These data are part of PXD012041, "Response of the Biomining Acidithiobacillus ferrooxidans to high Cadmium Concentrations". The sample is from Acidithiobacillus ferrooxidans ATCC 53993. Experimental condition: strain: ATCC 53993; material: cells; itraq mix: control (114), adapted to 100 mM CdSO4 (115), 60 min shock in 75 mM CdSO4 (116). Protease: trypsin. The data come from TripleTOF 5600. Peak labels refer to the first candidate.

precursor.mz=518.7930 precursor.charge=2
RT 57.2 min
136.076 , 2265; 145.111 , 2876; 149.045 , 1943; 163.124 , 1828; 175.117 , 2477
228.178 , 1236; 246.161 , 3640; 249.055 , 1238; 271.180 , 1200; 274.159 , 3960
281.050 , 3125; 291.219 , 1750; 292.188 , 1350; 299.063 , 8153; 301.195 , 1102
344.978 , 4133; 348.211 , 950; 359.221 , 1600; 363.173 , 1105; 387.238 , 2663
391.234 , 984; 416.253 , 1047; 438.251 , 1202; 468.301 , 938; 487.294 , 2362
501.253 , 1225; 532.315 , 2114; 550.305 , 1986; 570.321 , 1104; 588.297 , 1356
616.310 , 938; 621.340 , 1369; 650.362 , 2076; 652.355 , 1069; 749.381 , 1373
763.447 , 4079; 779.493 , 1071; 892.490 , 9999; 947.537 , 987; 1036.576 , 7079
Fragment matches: immonium Y at 136.076, cleaved tag at 145.111, y1 at 175.117, a1 at 246.161, y2-NH3 at 271.180, b2 at 387.238, y3 at 416.253, y4 at 487.294, b3 at 550.305, b4 at 621.340, y5 at 650.362, b5 at 749.381, y6 at 763.447
Rank 1: [iTRAQ4plex]-ELYAQLR
Reliability: 99%
Could also be: nothing close
Calculated mass: 1035.5835 Da
Bond coverage: 6 of 6
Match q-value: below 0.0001
Protein match: Threonylcarbamoyl-AMP synthase (DN052_07815, A0A2W1K3J7)
Precursor neutral mass: 1035.571 Da
Order not fixed by the main ion series: none